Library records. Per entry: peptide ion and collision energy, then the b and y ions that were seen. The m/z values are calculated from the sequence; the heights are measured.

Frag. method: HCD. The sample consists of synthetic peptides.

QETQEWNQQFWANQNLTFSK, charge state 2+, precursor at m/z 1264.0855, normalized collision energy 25
(234.1448,26) = y2
(258.1085,8) = b2
(359.1561,10) = b3
(381.2133,34) = y3
(482.2609,50) = y4
(487.2147,10) = b4
(595.3450,12) = y5
(616.2573,30) = b5
(709.3879,32) = y6
(837.4465,26) = y7
(916.3795,12) = b7
(951.4894,66) = y8
(1022.5266,100) = y9
(1135.5349,30) = y18^2+
(1172.4967,12) = b9
(1208.6058,94) = y10
(1319.5651,10) = b10
(1355.6743,70) = y11
(1483.7328,42) = y12
(1505.6444,10) = b11
(1611.7914,26) = y13
(1725.8344,48) = y14
(1911.9137,34) = y15

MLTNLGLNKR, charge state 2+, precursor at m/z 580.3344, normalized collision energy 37
(175.1190,56) = y1
(245.1318,35) = b2
(303.2139,6) = y2
(346.1795,8) = b3
(350.7269,4) = y6^2+
(407.7483,7) = y7^2+
(417.2568,9) = y3
(458.2722,10) = y8^2+
(514.8142,7) = y9^2+
(530.3409,11) = y4
(587.3624,98) = y5
(700.4464,42) = y6
(814.4894,50) = y7
(915.5370,100) = y8
(1028.6211,14) = y9

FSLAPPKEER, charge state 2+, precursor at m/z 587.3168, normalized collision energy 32
(175.1190,6) = y1
(235.1077,12) = b2
(304.1616,8) = y2
(329.6796,4) = y5^2+
(348.1918,14) = b3
(378.2060,56) = y6^2+
(413.7245,10) = y7^2+
(419.2289,5) = b4
(433.2041,1) = y3
(470.2665,4) = y8^2+
(513.7825,10) = y9^2+
(561.2991,2) = y4
(658.3519,20) = y5
(755.4046,100) = y6
(826.4418,23) = y7
(870.4720,2) = b8
(939.5258,8) = y8
(1026.5579,4) = y9

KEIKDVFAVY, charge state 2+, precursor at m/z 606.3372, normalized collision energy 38
(182.0812,100) = y1
(258.1448,10) = b2
(281.1496,38) = y2
(307.6790,2) = b5^2+
(357.2133,14) = b6^2+
(371.2289,32) = b3
(430.7475,4) = b7^2+
(499.3239,19) = b4
(614.3508,22) = b5
(713.4192,38) = b6
(841.4454,2) = y7
(860.4876,20) = b7
(931.5247,97) = b8
(1030.5931,13) = b9

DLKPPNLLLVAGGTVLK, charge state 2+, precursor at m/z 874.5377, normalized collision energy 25
(147.1128,2) = y1
(229.1183,2) = b2
(260.1969,3) = y2
(357.2133,7) = b3
(454.2660,3) = b4
(574.3559,2) = y6
(645.3930,3) = y7
(696.4347,100) = y14^2+
(744.4614,2) = y8
(760.4822,13) = y15^2+
(778.4457,1) = b7
(817.0242,13) = y16^2+
(857.5455,2) = y9
(970.6295,2) = y10
(1103.6823,1) = b10
(1294.8093,4) = y13
(1391.8621,35) = y14

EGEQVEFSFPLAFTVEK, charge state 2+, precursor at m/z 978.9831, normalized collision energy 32
(147.1128,8) = y1
(187.0713,23) = b2
(276.1554,17) = y2
(316.1139,26) = b3
(375.2238,15) = y3
(444.1725,40) = b4
(452.7606,1) = y8^2+
(476.2715,50) = y4
(543.2409,27) = b5
(623.3399,39) = y5
(672.2835,10) = b6
(694.3770,29) = y6
(807.4611,4) = y7
(819.3519,5) = b7
(904.5139,100) = y8
(1051.5823,36) = y9
(1138.6143,50) = y10
(1285.6827,47) = y11
(1414.7253,56) = y12
(1513.7937,15) = y13

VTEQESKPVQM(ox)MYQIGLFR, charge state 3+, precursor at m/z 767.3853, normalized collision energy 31
(175.1190,39) = y1
(201.1234,64) = b2
(322.1874,21) = y2
(330.1660,5) = b3
(435.2714,7) = y3
(448.7531,6) = y7^2+
(458.2245,10) = b4
(492.2929,100) = y4
(563.7906,8) = b10^2+
(587.2672,12) = b5
(605.3770,80) = y5
(637.3083,13) = b11^2+
(702.8285,5) = b12^2+
(733.4355,87) = y6
(749.8809,49) = y12^2+
(802.3941,9) = b7
(813.9283,27) = y13^2+
(857.4444,41) = y14^2+
(896.4988,96) = y7
(899.4469,8) = b8
(921.9657,30) = y15^2+
(985.9950,26) = y16^2+
(998.5153,11) = b9
(1027.5393,69) = y8
(1050.5162,28) = y17^2+
(1101.0402,19) = y18^2+
(1174.5747,30) = y9
(1302.6333,14) = y10
(1404.6498,7) = b12
(1498.7545,50) = y12

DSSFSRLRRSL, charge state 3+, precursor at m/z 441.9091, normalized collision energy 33
(132.1019,43) = y1
(203.0663,43) = b2
(444.2803,29) = y7^2+
(517.8145,57) = y8^2+
(561.3306,100) = y9^2+
(604.8466,29) = y10^2+